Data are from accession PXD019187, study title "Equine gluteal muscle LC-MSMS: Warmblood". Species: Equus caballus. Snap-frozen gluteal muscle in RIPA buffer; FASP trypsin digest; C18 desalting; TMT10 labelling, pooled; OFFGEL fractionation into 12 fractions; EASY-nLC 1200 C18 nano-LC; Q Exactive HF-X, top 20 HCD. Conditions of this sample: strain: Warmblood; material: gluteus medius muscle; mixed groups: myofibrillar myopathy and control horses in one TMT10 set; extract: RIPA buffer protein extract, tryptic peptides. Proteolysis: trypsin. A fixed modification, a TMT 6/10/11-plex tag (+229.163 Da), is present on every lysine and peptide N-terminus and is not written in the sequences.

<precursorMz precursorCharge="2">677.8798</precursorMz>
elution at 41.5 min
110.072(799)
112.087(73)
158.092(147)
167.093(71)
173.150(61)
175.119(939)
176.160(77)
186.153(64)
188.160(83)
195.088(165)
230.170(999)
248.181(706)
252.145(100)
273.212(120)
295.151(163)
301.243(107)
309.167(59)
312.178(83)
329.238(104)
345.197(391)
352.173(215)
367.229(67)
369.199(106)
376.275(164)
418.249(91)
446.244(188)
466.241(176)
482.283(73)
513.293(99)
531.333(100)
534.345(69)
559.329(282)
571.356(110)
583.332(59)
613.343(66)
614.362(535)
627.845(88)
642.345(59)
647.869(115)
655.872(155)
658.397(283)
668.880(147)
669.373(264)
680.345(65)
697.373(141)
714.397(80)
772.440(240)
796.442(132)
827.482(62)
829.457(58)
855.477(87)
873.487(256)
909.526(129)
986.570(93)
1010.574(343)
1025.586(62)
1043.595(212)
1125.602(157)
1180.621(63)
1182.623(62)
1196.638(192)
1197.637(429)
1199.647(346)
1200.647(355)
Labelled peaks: y1 (175.119) | y2 (312.178) | y3 (369.199) | y4 (482.283) | y5 (583.332) | y6 (697.373) | y7 (796.442) | y8 (909.526) | y9 (1010.574) | b1 (345.197) | b2 (446.244) | b3 (559.329) | b4 (658.397) | b5 (772.440) | b6 (873.487) | b7 (986.570) | b8 (1043.595) | y1-NH3 (158.092) | y2-NH3 (295.151) | y3-NH3 (352.173) | y6-NH3 (680.345) | b6-H2O (855.477) | b8-H2O (1025.586) | a2 (418.249) | a3 (531.333) | parent-H2O^2 (668.880) | parent-NH3^2 (669.373) | internal GH-CO (167.093) | internal GH (195.088) | immonium H (110.072) | immonium R-NH3 (112.087) | intact tag (230.170)
Rank 1: DTLVNTIGHR [99%]
Modifications: only the fixed ones | Formula: C55[13C]4H100N17[15N]O18 | Monoisotopic mass: 1353.7568 Da | Backbone bonds with an ion: 9 of 9 | Organism: Equus caballus | Order not shown by the fragments: none